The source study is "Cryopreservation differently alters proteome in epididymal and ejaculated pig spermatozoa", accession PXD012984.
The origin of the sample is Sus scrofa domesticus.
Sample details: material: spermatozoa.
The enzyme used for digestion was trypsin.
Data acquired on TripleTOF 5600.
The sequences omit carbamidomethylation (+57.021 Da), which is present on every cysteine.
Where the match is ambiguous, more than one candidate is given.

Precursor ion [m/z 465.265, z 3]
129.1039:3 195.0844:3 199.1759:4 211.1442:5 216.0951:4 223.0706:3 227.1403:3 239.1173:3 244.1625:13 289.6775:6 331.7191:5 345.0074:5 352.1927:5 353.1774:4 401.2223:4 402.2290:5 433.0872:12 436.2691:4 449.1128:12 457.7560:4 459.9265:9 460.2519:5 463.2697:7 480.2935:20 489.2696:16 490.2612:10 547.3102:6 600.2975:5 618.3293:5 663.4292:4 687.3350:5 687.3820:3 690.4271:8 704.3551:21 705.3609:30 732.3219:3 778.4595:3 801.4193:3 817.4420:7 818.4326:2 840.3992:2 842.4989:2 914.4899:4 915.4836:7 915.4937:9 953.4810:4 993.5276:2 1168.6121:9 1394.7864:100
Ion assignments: 704.3551 y7, 480.2935 b4, 489.2696 y5, 244.1625 y2, 690.4271 b6, 817.4420 y8, 463.2697 b4-NH3, 600.2975 y6-NH3, 687.3350 y7-NH3, 402.2290 y4, 457.7560 y9^2, 914.4899 y9, 227.1403 y2-NH3
Leading candidate: KTHLPISQSSAPK (99%)
Elemental formula: C61H104N18O19 | Calculated mass: 1392.7725 Da | Intensity explained: 28% | Bonds covered: 6 of 12 | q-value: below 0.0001 | Precursor neutral mass: 1392.773 Da | Order taken from the database: K1-L4, S7-Q8, S10-A11, P12-K13